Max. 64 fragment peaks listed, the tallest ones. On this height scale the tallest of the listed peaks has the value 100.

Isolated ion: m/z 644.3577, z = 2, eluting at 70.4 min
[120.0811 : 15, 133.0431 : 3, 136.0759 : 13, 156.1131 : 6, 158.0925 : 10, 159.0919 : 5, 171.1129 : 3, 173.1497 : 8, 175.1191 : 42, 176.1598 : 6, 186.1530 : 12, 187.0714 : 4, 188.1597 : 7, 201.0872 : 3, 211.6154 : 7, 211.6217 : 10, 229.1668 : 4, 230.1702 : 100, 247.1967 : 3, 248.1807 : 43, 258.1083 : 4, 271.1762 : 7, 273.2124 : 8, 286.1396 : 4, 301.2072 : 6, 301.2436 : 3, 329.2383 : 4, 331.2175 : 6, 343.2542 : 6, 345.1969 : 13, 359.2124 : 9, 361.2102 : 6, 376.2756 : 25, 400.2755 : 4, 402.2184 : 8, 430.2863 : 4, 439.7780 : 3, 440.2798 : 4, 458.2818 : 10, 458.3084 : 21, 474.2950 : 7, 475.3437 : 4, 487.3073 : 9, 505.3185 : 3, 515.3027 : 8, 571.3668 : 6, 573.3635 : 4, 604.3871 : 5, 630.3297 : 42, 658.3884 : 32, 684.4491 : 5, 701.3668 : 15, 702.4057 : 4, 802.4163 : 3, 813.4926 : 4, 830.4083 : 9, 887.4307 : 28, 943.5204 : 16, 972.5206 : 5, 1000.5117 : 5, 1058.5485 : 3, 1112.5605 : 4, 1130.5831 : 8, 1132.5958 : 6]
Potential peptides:
* [TMT6plex]-DGLN[Deamidated]AEGLLR | 0.99
Modifications: a TMT 6/10/11-plex tag on the N-terminus and deamidation on N4; Calculated monoisotopic mass: 1286.7033 Da; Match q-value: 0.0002; Protein's organism: Mus musculus; Order not shown by the fragments: none
Explained peaks:
- cleaved tag, 230.17
- b4, 630.33
- y1, 175.12
- y6, 658.39
- b7, 887.43
- y4, 458.31
- y9, 943.52
- b5, 701.37
- b1, 345.20
- y1-NH3, 158.09
- b6, 830.41
- a3, 487.31
- b3, 515.30
- b2, 402.22
- y2-NH3, 271.18
- b8, 1000.51
- a8, 972.52
- int(GLN[Deamidated]), 286.14
- int(AEG), 258.11
- a6, 802.42

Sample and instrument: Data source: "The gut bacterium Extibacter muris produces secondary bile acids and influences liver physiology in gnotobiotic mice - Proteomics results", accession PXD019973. The sample material stems from Mus musculus. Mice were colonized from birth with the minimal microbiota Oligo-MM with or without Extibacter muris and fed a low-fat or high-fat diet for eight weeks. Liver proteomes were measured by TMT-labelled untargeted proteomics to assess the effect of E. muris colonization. The sample: material: liver. Enzymatic digestion was performed using trypsin. MS instrument: Q Exactive HF.